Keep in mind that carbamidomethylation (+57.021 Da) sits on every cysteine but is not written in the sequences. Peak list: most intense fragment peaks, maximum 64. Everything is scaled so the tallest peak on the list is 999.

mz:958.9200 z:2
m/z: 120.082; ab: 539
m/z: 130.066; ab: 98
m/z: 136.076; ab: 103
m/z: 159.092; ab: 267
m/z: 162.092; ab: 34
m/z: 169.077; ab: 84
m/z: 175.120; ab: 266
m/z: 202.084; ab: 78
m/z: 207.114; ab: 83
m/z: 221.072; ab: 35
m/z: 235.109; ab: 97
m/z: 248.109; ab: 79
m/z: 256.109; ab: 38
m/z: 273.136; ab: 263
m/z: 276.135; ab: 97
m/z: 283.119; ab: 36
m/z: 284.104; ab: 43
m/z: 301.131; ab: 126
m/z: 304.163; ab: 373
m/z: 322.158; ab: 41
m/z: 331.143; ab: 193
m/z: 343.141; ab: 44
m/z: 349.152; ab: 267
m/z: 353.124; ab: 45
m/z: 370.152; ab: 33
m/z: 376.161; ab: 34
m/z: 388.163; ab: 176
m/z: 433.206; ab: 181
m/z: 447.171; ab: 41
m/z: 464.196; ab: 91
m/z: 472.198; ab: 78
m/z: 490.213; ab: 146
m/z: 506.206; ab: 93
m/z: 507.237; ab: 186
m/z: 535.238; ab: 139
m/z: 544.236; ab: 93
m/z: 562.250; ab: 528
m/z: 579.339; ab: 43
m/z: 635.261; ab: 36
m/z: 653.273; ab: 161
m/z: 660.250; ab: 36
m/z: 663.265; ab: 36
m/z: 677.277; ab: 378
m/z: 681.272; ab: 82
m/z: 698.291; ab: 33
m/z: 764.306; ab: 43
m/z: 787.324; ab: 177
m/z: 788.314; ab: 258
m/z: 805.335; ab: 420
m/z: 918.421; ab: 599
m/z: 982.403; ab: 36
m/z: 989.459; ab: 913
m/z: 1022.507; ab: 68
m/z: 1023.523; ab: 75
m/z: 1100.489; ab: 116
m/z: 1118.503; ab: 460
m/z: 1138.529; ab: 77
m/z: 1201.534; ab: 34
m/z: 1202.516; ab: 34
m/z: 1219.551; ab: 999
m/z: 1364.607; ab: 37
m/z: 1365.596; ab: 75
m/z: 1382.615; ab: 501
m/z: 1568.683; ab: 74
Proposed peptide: FSNWYTEALQDEEER
Confidence: 0.99
Mods: none; Error: +1.6 ppm; Explained intensity: 85%; Backbone bonds with an ion: 13 of 14
Fragment annotation:
- y1, 175.120
- y2, 304.163
- y3, 433.206
- y4, 562.250
- y5, 677.277
- y6, 805.335
- y7, 918.421
- y8, 989.459
- y9, 1118.503
- y10, 1219.551
- y11, 1382.615
- y12, 1568.683
- b2, 235.109
- b3, 349.152
- b4, 535.238
- b5, 698.291
- y4-H2O, 544.236
- y5-NH3, 660.250
- y6-H2O, 787.324
- y6-NH3, 788.314
- y9-H2O, 1100.489
- y10-H2O, 1201.534
- y10-NH3, 1202.516
- y11-H2O, 1364.607
- y11-NH3, 1365.596
- b3-H2O, 331.143
- b5-NH3, 681.272
- b8-NH3, 982.403
- a2, 207.114
- a4, 507.237
- SN internal, 202.084
- NW-CO internal, 273.136
- NW internal, 301.131
- SNW-H2O internal, 370.152
- SNW internal, 388.163
- NWY internal, 464.196
- F immonium, 120.082
- Y immonium, 136.076
- W immonium, 159.092

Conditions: Sample organism: Homo sapiens. Fragmentation | HCD.